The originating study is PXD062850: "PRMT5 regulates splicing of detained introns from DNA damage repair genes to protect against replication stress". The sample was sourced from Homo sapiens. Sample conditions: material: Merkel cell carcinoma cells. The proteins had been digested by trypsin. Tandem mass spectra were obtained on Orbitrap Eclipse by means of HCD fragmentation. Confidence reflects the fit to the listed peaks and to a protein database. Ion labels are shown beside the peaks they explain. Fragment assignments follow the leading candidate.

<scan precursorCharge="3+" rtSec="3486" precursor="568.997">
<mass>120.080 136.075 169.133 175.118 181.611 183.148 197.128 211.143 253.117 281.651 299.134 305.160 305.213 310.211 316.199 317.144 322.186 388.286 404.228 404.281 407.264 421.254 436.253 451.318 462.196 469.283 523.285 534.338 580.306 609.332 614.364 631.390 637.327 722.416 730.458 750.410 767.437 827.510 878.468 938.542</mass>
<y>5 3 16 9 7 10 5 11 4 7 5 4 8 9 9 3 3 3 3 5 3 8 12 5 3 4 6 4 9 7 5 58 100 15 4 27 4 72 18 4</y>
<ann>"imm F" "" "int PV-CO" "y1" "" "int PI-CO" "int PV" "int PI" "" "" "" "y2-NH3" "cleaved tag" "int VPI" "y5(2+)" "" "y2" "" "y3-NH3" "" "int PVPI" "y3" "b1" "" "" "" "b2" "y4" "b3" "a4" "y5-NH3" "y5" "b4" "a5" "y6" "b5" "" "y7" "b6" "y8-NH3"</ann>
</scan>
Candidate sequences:
1. (tmtpro)-MSGGLQPVPIVFR: 0.99
PTMs: a TMTpro tag on the N-terminus
Bonds covered: 12 of 12
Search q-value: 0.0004